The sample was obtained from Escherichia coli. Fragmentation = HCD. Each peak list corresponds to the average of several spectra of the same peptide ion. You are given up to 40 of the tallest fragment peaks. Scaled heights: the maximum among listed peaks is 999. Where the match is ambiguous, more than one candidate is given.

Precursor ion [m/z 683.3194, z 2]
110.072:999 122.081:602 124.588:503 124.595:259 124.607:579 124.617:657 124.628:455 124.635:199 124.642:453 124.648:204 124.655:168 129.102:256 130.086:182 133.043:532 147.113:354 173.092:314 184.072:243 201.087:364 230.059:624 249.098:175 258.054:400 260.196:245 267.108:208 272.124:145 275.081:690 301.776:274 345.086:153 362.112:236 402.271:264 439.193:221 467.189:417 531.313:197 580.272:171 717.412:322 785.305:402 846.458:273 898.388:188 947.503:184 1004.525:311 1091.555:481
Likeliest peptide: C[Carbamidomethyl]NSGTESVEAALK
Confidence in the match: 0.99
PTMs: carbamidomethylation on C1
Calculated mass: 1364.6242 Da
Share of listed intensity explained: 38%
Bond coverage: 9 of 12
Taxon: Escherichia coli
Fragment assignments: y1-H2O 129.102, y1-NH3 130.086, a1 133.043, y1 147.113, b2-NH3 258.054, y2 260.196, EAA internal 272.124, b2 275.081, b3-NH3 345.086, b3 362.112, y4 402.271, y5 531.313, y7 717.412, y8 846.458, y9 947.503, y10 1004.525, y11 1091.555